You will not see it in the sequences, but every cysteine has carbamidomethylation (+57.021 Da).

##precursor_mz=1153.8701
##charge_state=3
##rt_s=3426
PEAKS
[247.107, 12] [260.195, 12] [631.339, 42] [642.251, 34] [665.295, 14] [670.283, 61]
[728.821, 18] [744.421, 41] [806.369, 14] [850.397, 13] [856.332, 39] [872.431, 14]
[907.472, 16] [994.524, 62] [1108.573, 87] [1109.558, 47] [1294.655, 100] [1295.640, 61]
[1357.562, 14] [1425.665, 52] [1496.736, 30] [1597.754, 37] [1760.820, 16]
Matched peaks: 260.195 -> y2 +LK; 631.339 -> y5 +NEQ; 744.421 -> y6 +L; 907.472 -> y7 +Y; 994.524 -> y8 +S; 1108.573 -> y9 +N; 1294.655 -> y10 +W; 1425.665 -> y11 +M; 1496.736 -> y12 +A; 1597.754 -> y13 +T; 1760.820 -> y14 +Y; 856.332 -> b9; 1357.562 -> b14
Assignment: VDPNSGGNDPTMTAVSGVYTAMWNSYLNEQLK (very likely)
Modified residues: none | Molecular formula: C149H227N39O52S2 | Intensity explained: 65% | Precursor neutral mass: 3458.588 Da | Order not shown by the fragments: V1-D9, P10-A14, V15-V18, N28-Q30, L31-K32

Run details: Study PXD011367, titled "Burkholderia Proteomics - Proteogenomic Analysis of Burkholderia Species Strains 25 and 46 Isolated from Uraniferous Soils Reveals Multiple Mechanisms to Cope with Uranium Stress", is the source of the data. Material from Burkholderia sp. H5.7(2011) was analysed. Experimental condition: strain: SRS-46; genome: SAMN08567954; material: cells; treatment: untreated (no uranium); dose: 0 µM uranium; time: 1 day; medium: 4 M medium with 0.04% yeast extract. Digested with trypsin. Instrument: Q Exactive.